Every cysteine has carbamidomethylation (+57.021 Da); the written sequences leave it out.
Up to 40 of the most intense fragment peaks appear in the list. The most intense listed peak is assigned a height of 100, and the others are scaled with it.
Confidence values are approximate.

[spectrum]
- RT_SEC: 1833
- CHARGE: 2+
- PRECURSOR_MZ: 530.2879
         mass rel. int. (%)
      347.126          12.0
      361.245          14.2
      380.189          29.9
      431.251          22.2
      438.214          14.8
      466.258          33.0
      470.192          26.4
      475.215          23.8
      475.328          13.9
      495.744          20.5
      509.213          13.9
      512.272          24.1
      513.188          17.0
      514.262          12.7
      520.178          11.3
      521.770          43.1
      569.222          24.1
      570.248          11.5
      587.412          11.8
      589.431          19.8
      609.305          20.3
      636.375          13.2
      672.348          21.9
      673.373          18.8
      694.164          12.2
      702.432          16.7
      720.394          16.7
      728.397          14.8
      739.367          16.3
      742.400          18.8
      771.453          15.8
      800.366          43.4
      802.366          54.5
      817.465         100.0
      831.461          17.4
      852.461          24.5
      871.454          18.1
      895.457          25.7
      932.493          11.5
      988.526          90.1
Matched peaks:
| m/z | ion |
|---|---|
| 361.245 | y3 +TIK |
| 587.412 | y5 +II |
| 702.432 | y6 +D |
| 817.465 | y7 +D |
| 466.258 | y8(2+) +N |
| 988.526 | y9 +G |
| 800.366 | b8 |
| 569.222 | b6-NH3 |
| 895.457 | b9-H2O |
| 521.770 | precursor-NH3(2+) |
Interpretation: AGNDDIITIK
Match confidence: 99%
Modified residues: none; Theoretical neutral mass: 1058.5608 Da; Matched intensity: 41%; Backbone bonds with an ion: 7 of 9; Measured neutral mass: 1058.561 Da

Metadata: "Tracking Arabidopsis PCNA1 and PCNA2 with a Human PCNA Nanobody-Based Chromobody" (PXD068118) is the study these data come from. The origin of the sample is Arabidopsis thaliana. Experimental condition: material: flower buds; genotype: pPCNA1-PCNA1-TagRFP expressing; treatment: pull-down with RFP-Trap; extract: formaldehyde cross-linked RFP-Trap immunoprecipitate. Protease used: trypsin. Tandem mass spectra were obtained on timsTOF Pro 2.